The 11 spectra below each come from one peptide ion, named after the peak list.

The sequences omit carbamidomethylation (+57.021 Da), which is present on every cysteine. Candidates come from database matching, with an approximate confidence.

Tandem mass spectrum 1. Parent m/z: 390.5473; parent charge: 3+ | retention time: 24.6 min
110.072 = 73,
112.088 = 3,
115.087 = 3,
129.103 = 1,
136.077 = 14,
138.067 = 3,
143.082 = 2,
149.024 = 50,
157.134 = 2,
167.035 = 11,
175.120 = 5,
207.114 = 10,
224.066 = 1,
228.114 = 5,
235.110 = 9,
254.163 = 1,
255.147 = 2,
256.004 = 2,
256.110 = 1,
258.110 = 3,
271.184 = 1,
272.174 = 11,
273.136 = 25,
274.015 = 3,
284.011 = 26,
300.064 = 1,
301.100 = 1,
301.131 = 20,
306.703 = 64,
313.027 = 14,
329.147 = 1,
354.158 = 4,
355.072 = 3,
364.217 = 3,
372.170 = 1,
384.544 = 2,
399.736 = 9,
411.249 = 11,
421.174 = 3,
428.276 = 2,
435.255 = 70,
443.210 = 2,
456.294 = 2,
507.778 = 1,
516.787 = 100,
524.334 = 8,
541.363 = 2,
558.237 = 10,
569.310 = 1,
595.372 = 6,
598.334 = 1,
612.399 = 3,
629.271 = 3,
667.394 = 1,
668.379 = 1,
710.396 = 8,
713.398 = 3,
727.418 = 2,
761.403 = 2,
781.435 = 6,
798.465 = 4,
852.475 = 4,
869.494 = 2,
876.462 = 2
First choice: HYAADAIRPR (very high, 99%)
Mods: none | Chemical formula: C51H80N18O14 | Source protein: Probable guanine nucleotide exchange factor MCF2L2 (MCF2L2, Q86YR7) | Position in protein: 392-401
Fragment assignments: 516.787 = y9++, 110.072 = imm. H, 435.255 = y8++, 306.703 = y5++, 273.136 = a2, 301.131 = b2, 136.077 = imm. Y, 272.174 = y2, 411.249 = y3-NH3, 558.237 = b5, 207.114 = internal YA-CO, 399.736 = y7++, 235.110 = internal YA, 710.396 = y6-NH3, 524.334 = y4-NH3, 595.372 = y5-NH3, 781.435 = y7-NH3, 175.120 = y1, 798.465 = y7, 354.158 = b3-H2O, 852.475 = y8-NH3, 629.271 = b6, 258.110 = internal AAD, 115.087 = internal AA-CO, 364.217 = y6++, 421.174 = internal YAAD, 112.088 = imm. R-NH3, 612.399 = y5, 428.276 = y3, 143.082 = internal AA, 384.544 = precursor-H2O+++, 443.210 = b4, 255.147 = y2-NH3, 869.494 = y8, 541.363 = y4, 329.147 = internal AADA, 271.184 = y4++, 372.170 = b3, 507.778 = y9-H2O++, 254.163 = y2-H2O

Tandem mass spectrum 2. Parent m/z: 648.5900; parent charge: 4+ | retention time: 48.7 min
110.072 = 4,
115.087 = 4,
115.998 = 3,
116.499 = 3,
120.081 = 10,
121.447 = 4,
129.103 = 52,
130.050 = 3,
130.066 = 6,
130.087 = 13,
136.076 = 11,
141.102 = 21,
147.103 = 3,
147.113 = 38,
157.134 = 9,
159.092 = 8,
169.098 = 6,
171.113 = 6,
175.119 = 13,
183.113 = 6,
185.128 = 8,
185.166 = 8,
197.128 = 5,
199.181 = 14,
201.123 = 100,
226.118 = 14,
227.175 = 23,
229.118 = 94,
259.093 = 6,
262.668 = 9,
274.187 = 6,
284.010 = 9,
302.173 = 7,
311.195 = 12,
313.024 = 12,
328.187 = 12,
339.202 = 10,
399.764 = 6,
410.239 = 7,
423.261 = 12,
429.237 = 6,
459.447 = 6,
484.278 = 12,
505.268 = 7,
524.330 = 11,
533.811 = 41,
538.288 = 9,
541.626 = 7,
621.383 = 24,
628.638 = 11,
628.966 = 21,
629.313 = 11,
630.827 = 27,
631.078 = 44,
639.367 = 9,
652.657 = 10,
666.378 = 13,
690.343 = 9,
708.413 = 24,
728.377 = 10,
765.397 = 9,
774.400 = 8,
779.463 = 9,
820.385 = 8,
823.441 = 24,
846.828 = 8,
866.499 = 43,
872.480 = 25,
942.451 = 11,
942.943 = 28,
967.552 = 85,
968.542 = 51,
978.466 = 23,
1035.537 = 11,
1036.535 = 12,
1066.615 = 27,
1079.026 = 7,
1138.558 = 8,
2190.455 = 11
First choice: (+43.01)-GQMTDLIHTEKDLVTSLKDYIK (high, 90%)
Mods: carbamylation on the N-terminus | Chemical formula: C113H187N29O38S | Source protein: Prolyl 4-hydroxylase subunit alpha-1 (P4HA1, P13674) | Position in protein: 26-47
Fragment assignments: 967.552 = y8, 129.103 = y1-H2O, 866.499 = y7, 533.811 = y9++, 147.113 = y1, 1066.615 = y9, 130.087 = y1-NH3, 666.378 = y5, 484.278 = y8++, 328.187 = internal DLV, 423.261 = y3, 136.076 = imm. Y, 538.288 = y4, 779.463 = y6, 302.173 = internal TSL, 429.237 = internal DLVT, 110.072 = imm. H

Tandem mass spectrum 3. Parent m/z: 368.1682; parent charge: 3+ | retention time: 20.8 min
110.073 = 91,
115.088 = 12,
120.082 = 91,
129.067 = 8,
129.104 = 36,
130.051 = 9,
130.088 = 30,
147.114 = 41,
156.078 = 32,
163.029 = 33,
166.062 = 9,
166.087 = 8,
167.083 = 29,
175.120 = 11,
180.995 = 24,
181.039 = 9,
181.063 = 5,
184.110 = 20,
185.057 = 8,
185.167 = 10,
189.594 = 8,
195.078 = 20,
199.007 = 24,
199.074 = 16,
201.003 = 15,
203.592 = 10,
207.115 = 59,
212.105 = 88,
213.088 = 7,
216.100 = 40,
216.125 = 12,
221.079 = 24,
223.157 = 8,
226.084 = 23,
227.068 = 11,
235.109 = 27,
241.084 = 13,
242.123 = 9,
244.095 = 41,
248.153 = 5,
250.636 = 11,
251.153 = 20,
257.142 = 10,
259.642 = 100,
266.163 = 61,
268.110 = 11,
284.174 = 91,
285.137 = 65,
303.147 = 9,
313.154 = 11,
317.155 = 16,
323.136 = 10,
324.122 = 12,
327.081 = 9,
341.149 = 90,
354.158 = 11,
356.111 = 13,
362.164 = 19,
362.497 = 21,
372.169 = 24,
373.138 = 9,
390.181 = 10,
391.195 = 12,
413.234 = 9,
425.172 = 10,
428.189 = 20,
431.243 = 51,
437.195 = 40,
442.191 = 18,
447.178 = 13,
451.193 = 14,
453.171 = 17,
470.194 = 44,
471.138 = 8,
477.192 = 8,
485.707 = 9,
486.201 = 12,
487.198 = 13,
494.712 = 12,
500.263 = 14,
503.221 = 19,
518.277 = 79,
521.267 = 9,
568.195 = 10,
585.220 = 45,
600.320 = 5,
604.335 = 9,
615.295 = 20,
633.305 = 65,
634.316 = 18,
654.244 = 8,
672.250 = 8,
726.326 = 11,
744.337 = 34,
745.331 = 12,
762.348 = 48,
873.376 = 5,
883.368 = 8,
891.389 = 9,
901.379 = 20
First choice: PNEEDSFHK (very high, 99%)
Mods: none | Chemical formula: C47H67N13O18 | Source protein: Translation initiation factor eIF2B subunit beta (EIF2B2, P49770) | Position in protein: 279-287
Fragment assignments: 259.642 = y4++, 110.073 = imm. H, 284.174 = y2, 120.082 = imm. F, 341.149 = b3, 212.105 = b2, 518.277 = y4, 285.137 = internal FH, 633.305 = y5, 266.163 = y2-H2O, 207.115 = internal SF-CO, 431.243 = y3, 762.348 = y6, 585.220 = b5, 470.194 = b4, 244.095 = internal NE, 147.114 = y1, 437.195 = y7-H2O++, 216.100 = internal NE-CO, 129.104 = y1-H2O, 744.337 = y6-H2O, 130.088 = y1-NH3, 235.109 = internal SF, 372.169 = internal SFH, 226.084 = internal NE-H2O, 362.497 = precursor-NH3+++, 195.078 = b2-NH3, 184.110 = a2, 615.295 = y5-H2O, 362.164 = precursor-H2O+++, 503.221 = y8++, 317.155 = y5++, 500.263 = y4-H2O, 487.198 = internal DSFH, 494.712 = y8-NH3++, 216.125 = y3++, 324.122 = b3-NH3, 313.154 = a3, 250.636 = y4-H2O++, 354.158 = internal SFH-H2O, 323.136 = b3-H2O, 257.142 = internal FH-CO, 568.195 = b5-NH3, 891.389 = y7, 413.234 = y3-H2O, 373.138 = internal NEE, 672.250 = b6, 654.244 = b6-H2O, 873.376 = y7-H2O

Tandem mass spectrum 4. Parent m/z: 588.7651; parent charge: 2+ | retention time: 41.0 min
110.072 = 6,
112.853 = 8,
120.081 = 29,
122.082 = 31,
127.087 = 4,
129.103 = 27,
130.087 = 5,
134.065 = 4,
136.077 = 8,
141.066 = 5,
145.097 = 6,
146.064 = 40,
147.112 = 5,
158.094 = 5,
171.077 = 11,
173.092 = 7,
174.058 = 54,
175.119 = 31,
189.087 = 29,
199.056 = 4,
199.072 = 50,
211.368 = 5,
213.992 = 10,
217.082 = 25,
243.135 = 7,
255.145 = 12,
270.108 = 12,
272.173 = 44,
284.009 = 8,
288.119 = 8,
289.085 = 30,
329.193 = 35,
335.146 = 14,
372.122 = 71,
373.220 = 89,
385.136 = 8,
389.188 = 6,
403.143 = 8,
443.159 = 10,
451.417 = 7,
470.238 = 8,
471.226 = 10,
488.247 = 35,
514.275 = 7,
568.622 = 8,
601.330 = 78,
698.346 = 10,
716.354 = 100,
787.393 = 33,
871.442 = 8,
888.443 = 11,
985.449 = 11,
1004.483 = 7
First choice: (+42.01)-MDTADLDTPR (very high, 99%)
Mods: acetylation on the N-terminus | Chemical formula: C47H77N13O20S | Source protein: Ras-like protein family member 12 (RASL12, Q9NYN1) | Position in protein: 73-82
Fragment assignments: 716.354 = y6, 373.220 = y3, 601.330 = y5, 372.122 = b3-H2O, 174.058 = b1, 199.072 = internal DT-H2O, 272.173 = y2, 146.064 = a1, 488.247 = y4, 787.393 = y7, 175.119 = y1, 289.085 = b2, 189.087 = internal DT-CO, 217.082 = internal DT, 255.145 = y2-NH3, 270.108 = internal DTA-H2O, 888.443 = y8, 443.159 = b4-H2O, 698.346 = y6-H2O, 403.143 = internal DTAD, 288.119 = internal DTA, 470.238 = y4-H2O, 173.092 = internal TA, 145.097 = internal TA-CO, 158.094 = y1-NH3

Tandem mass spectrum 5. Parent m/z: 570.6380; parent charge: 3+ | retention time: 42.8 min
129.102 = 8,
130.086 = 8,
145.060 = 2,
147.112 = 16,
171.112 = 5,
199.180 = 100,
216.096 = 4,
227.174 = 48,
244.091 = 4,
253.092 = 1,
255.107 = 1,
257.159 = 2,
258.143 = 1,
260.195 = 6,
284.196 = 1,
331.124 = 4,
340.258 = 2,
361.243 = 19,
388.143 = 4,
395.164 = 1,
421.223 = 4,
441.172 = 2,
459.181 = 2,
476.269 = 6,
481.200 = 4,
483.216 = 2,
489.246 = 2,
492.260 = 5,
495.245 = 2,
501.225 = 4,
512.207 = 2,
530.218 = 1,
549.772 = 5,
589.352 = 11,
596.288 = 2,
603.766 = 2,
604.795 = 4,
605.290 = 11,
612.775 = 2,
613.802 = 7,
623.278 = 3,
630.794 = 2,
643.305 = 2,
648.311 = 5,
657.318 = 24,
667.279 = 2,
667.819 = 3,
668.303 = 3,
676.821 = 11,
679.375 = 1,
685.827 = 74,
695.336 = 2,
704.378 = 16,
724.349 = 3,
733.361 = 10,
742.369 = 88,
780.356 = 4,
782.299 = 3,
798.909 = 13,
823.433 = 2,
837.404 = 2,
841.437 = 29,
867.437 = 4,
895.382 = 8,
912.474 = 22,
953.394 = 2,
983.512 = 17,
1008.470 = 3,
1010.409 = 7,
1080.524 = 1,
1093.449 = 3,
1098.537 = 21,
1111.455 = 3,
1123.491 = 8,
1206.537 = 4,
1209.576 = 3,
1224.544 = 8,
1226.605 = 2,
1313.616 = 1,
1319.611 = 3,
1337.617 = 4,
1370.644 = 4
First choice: LLLGSQDAAHDLDTLK (very high, 99%)
Mods: none | Chemical formula: C74H124N20O26 | Source protein: Dual specificity protein phosphatase 19 (DUSP19, Q8WTR2) | Position in protein: 73-88
Fragment assignments: 199.180 = a2, 742.369 = y14++, 685.827 = y13++, 227.174 = b2, 841.437 = y7, 657.318 = y12++, 912.474 = y8, 1098.537 = y10, 361.243 = y3, 983.512 = y9, 147.112 = y1, 704.378 = y6, 798.909 = y15++, 676.821 = y13-H2O++, 589.352 = y5, 605.290 = y11-NH3++, 733.361 = y14-H2O++, 130.086 = y1-NH3, 129.102 = y1-H2O, 613.802 = y11++, 260.195 = y2, 476.269 = y4, 549.772 = y10++, 492.260 = y9++, 648.311 = y12-H2O++, 171.112 = internal LG, 388.143 = internal GSQD, 331.124 = internal SQD, 216.096 = internal SQ, 604.795 = y11-H2O++, 421.223 = y7++, 1370.644 = y13, 481.200 = internal HDLD, 244.091 = internal QD, 1209.576 = y11-NH3, 823.433 = y7-H2O, 340.258 = b3, 1226.605 = y11, 495.245 = y14+++, 145.060 = internal GS, 395.164 = internal DAAH, 1080.524 = y10-H2O, 258.143 = internal LGS, 253.092 = internal HD, 284.196 = internal LLG, 1313.616 = y12

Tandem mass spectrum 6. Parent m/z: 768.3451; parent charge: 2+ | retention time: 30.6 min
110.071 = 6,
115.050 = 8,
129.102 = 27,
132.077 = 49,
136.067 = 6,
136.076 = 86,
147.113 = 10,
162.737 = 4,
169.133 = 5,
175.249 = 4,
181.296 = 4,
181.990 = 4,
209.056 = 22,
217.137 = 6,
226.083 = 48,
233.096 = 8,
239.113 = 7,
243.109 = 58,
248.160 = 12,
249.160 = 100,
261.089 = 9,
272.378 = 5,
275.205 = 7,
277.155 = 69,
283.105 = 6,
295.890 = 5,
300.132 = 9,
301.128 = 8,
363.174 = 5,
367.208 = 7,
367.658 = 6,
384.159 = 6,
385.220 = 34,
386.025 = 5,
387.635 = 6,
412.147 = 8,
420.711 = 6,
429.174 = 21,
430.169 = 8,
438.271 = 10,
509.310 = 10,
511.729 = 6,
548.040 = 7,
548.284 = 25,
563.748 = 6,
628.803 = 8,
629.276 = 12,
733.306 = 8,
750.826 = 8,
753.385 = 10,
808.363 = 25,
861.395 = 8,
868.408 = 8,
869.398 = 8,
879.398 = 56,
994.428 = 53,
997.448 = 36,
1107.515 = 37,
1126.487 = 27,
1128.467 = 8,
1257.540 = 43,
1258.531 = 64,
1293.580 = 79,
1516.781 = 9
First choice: NQGELDAMEYHTK (very high, 99%)
Mods: none | Chemical formula: C64H98N18O24S | Source protein: N(6)-adenine-specific methyltransferase METTL4 (METTL4, Q8N3J2) | Position in protein: 141-153
Fragment assignments: 136.076 = imm. Y, 1293.580 = y11, 243.109 = b2, 879.398 = y7, 994.428 = y8, 226.083 = b2-NH3, 1107.515 = y9, 385.220 = y3, 129.102 = y1-H2O, 548.284 = y4, 808.363 = y6, 429.174 = b4, 248.160 = y2, 147.113 = y1, 261.089 = internal ME, 300.132 = b3, 301.128 = internal YH, 412.147 = b4-NH3, 861.395 = y7-H2O, 430.169 = internal EYH, 233.096 = internal ME-CO, 239.113 = internal HT, 367.208 = y3-H2O, 283.105 = b3-NH3, 110.071 = imm. H

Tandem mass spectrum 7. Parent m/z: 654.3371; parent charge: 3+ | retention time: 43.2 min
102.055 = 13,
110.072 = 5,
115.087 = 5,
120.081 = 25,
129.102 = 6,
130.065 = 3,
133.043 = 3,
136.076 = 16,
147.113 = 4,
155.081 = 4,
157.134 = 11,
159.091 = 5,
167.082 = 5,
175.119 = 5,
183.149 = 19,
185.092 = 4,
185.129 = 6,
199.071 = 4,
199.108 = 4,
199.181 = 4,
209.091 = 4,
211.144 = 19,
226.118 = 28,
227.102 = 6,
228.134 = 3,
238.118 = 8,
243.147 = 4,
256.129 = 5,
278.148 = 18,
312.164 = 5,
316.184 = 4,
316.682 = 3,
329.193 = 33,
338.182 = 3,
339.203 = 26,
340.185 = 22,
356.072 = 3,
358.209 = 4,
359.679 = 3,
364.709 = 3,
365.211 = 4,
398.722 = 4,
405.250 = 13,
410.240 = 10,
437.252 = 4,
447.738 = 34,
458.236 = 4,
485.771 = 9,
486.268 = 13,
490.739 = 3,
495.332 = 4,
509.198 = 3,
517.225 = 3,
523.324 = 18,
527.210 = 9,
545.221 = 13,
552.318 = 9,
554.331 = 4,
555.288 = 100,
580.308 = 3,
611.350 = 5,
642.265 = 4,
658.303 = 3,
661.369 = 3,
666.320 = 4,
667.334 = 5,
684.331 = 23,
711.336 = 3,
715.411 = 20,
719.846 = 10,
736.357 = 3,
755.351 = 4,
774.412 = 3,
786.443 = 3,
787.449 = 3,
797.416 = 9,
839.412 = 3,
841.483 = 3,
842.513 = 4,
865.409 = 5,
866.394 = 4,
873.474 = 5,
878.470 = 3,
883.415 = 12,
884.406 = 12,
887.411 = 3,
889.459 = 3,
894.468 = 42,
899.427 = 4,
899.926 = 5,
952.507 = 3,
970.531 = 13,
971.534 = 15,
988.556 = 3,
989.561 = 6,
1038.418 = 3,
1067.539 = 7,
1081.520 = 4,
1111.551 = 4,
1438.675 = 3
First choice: ALPQLPGSSSEPLEPEPGR (very high, 99%)
Mods: none | Chemical formula: C85H137N23O30 | Source protein: Prolyl hydroxylase EGLN2 (EGLN2, Q96KS0) | Position in protein: 13-31
Fragment assignments: 555.288 = y5, 894.468 = y8, 447.738 = y8++, 329.193 = y3, 339.203 = internal LPQ, 684.331 = y6, 340.185 = internal EPL, 523.324 = b5, 278.148 = y5++, 545.221 = internal PGSSSE, 102.055 = imm. E, 157.134 = a2, 719.846 = y14++, 410.240 = b4, 797.416 = y7, 1067.539 = b11, 185.129 = b2, 312.164 = y3-NH3, 175.119 = y1, 666.320 = y6-H2O, 495.332 = a5, 458.236 = y4, 580.308 = internal PQLPGS, 1438.675 = y14, 711.336 = y14-NH3++

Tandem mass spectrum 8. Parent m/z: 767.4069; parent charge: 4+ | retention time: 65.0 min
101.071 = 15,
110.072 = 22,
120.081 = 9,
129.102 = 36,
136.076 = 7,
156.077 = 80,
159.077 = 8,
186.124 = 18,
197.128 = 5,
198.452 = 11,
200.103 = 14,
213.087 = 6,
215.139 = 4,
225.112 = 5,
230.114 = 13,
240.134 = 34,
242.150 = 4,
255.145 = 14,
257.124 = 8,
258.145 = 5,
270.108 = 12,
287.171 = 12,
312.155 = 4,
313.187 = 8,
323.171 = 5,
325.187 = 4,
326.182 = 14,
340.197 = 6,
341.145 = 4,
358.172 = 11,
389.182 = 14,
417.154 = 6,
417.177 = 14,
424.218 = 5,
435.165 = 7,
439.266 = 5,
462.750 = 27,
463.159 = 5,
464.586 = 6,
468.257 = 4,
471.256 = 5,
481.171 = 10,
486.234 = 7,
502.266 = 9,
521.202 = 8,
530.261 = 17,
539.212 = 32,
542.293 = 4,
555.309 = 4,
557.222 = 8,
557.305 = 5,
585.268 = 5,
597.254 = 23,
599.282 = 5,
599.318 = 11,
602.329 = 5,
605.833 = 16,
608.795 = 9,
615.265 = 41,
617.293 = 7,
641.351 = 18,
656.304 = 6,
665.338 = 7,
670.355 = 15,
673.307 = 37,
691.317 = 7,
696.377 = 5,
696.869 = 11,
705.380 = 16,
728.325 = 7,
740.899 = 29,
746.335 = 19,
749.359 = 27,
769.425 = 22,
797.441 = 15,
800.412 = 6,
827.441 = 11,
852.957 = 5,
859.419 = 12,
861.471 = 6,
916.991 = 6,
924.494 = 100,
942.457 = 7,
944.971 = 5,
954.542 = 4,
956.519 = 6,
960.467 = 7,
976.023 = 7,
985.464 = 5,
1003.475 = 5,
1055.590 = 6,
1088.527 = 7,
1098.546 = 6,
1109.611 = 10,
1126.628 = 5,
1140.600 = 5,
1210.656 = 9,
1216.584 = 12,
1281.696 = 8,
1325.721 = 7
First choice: ASVPDGFLSELTQQLAQATGKPPQYIAVH (very high, 98%)
Mods: none | Chemical formula: C138H216N36O43 | Source protein: Macrophage migration inhibitory factor (MIF, P14174) | Position in protein: 13-41
Fragment assignments: 924.494 = y8, 156.077 = y1, 240.134 = b3-H2O, 740.899 = y14++, 462.750 = y8++, 110.072 = imm. H, 641.351 = y12++, 186.124 = internal GK, 530.261 = internal PDGFL, 705.380 = y13++, 605.833 = y11++, 670.355 = internal PPQYIA, 797.441 = y15++, 101.071 = imm. Q, 200.103 = internal AQ, 326.182 = y3, 389.182 = internal PQY, 417.177 = internal PDGF, 255.145 = y2, 230.114 = internal TQ, 270.108 = internal PDG, 287.171 = internal TGK, 696.869 = y13-NH3++, 599.318 = internal PPQYI, 827.441 = y7, 358.172 = internal TQQ, 1109.611 = y10, 120.081 = imm. F, 502.266 = internal PQYI, 1210.656 = y11, 159.077 = b2, 1281.696 = y12, 313.187 = internal QLA, 257.124 = internal QQ, 617.293 = internal PDGFLS, 486.234 = internal PPQY, 136.076 = imm. Y, 976.023 = y18++, 861.471 = y16++, 1098.546 = b11-H2O, 656.304 = b7-H2O, 213.087 = internal PD, 916.991 = y17-NH3++, 197.128 = internal VP, 323.171 = internal PPQ, 1140.600 = y21++, 696.377 = y13-H2O++, 985.464 = b10-H2O, 852.957 = y16-NH3++, 258.145 = b3, 471.256 = internal LTQQ, 439.266 = y4, 1003.475 = b10, 602.329 = y5, 555.309 = y10++, 215.139 = internal LT, 242.150 = internal QL, 312.155 = internal VPD

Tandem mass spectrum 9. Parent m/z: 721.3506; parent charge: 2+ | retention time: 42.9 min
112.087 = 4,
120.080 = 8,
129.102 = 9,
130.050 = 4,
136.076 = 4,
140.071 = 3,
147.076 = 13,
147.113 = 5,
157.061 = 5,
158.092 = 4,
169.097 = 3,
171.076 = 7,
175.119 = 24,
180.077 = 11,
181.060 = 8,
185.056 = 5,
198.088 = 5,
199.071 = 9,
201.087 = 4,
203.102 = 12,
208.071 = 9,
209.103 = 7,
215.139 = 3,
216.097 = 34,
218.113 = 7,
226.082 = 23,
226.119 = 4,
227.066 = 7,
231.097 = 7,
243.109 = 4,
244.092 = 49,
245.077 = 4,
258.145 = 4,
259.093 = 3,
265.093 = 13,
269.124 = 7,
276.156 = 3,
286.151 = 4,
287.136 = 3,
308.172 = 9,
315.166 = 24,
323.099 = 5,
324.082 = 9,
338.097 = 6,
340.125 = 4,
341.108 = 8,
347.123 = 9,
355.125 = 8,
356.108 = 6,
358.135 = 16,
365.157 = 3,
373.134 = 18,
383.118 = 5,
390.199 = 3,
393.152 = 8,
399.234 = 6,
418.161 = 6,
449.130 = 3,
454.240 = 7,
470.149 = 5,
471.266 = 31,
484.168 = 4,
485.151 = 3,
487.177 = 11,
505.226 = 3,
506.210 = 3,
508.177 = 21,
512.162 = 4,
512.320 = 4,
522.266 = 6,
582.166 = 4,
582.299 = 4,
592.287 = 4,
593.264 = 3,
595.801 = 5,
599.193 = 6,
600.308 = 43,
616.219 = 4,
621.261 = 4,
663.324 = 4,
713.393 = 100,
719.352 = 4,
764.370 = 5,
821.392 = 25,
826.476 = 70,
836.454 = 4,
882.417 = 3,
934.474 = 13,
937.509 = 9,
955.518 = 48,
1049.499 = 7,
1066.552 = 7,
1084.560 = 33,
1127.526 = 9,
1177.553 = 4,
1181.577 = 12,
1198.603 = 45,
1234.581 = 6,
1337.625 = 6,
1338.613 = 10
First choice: NENEEILERPAQ (very high, 99%)
Mods: none | Chemical formula: C59H96N18O24 | Source protein: LIM domain and actin-binding protein 1 (LIMA1, Q9UHB6) | Position in protein: 469-480
Fragment assignments: 713.393 = y6, 826.476 = y7, 244.092 = b2, 955.518 = y8, 1198.603 = y10, 600.308 = y5, 216.097 = a2, 1084.560 = y9, 471.266 = y4, 315.166 = y3, 226.082 = b2-H2O, 373.134 = internal ENE, 358.135 = b3, 147.076 = y1, 1181.577 = y10-NH3, 487.177 = b4, 1127.526 = b9, 937.509 = y8-H2O, 341.108 = b3-NH3, 355.125 = internal ENE-H2O, 227.066 = b2-NH3, 1066.552 = y9-H2O, 454.240 = y4-NH3, 218.113 = y2, 231.097 = internal EE-CO, 399.234 = internal LER, 599.193 = b5-NH3, 470.149 = b4-NH3, 616.219 = b5, 112.087 = imm. R-NH3, 130.050 = y1-NH3, 582.299 = y5-H2O, 286.151 = internal ER, 201.087 = y2-NH3, 340.125 = b3-H2O, 512.320 = internal ILER, 169.097 = internal PA, 259.093 = internal EE

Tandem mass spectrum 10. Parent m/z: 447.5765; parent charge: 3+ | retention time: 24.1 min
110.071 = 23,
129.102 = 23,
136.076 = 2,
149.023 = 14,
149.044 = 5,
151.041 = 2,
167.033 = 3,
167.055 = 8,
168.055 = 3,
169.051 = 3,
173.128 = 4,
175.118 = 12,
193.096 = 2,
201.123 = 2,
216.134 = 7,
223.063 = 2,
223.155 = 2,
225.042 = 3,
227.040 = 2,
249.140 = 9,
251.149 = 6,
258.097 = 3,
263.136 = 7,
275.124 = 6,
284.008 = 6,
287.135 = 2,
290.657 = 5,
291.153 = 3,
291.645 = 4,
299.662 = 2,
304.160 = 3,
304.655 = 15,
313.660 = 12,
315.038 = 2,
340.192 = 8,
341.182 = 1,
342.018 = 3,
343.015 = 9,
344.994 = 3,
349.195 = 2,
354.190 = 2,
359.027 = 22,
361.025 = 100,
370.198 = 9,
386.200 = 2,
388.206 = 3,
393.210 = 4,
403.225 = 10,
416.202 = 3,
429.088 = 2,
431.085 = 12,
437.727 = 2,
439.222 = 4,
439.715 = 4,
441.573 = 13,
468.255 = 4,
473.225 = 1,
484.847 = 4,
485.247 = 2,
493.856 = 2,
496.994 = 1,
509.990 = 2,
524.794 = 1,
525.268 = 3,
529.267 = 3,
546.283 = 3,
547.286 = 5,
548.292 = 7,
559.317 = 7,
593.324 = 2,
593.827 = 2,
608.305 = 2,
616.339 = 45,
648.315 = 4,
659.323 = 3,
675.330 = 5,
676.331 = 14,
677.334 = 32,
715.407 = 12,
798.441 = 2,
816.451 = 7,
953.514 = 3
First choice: HHLHTVGGVVER (very high, 99%)
Mods: none | Chemical formula: C58H93N21O16 | Source protein: RELT-like protein 1 (RELL1, Q8IUW5) | Position in protein: 178-189
Fragment assignments: 616.339 = y6, 110.071 = imm. H, 304.655 = b5-H2O++, 441.573 = precursor-H2O+++, 715.407 = y7, 175.118 = y1, 313.660 = b5++, 403.225 = y3, 370.198 = b3-H2O, 816.451 = y8, 263.136 = b4++, 559.317 = y5, 275.124 = b2, 468.255 = y9-H2O++, 525.268 = b4, 304.160 = y2, 953.514 = y9, 388.206 = b3, 287.135 = y2-NH3, 593.827 = y11-H2O++ isotope, 593.324 = y11-H2O++, 608.305 = b5-H2O, 386.200 = y3-NH3, 354.190 = b6-H2O++, 798.441 = y8-H2O, 524.794 = y10-H2O++

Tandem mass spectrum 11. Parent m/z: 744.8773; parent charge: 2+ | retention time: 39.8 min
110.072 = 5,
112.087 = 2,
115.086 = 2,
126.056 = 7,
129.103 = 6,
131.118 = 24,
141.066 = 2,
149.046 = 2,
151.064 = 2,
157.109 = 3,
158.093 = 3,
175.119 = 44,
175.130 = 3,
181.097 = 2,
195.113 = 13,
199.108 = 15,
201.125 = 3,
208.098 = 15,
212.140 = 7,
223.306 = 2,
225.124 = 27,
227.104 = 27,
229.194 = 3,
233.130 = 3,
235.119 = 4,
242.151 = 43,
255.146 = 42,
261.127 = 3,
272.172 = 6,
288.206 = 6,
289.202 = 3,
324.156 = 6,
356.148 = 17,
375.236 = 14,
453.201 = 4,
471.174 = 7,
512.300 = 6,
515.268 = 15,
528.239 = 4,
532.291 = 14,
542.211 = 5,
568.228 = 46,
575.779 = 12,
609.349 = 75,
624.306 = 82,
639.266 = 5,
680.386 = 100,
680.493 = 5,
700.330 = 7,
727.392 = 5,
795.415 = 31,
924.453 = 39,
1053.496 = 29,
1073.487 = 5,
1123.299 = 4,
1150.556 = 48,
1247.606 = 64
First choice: LQPPEEDAPHSLR (very high, 99%)
Mods: none | Chemical formula: C64H101N19O22 | Source protein: Interleukin-1 receptor-associated kinase-like 2 (IRAK2, O43187) | Position in protein: 154-166
Fragment assignments: 680.386 = y6, 624.306 = y11++, 609.349 = y5, 1247.606 = y11, 1150.556 = y10, 568.228 = internal PPEED, 175.119 = y1, 242.151 = b2, 924.453 = y8, 795.415 = y7, 1053.496 = y9, 225.124 = b2-NH3, 227.104 = internal PE, 356.148 = internal PEE, 199.108 = internal PE-CO, 375.236 = y3, 195.113 = internal PP, 575.779 = y10++, 471.174 = internal PEED, 512.300 = y4, 288.206 = y2, 324.156 = internal PPE, 639.266 = internal PPEEDA, 542.211 = internal PEEDA, 110.072 = imm. H, 453.201 = internal PPEE, 235.119 = internal PH, 201.125 = internal SL, 158.093 = y1-NH3, 157.109 = y1-H2O, 112.087 = imm. R-NH3

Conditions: The biological material was derived from Homo sapiens. Ions fragmented via HCD.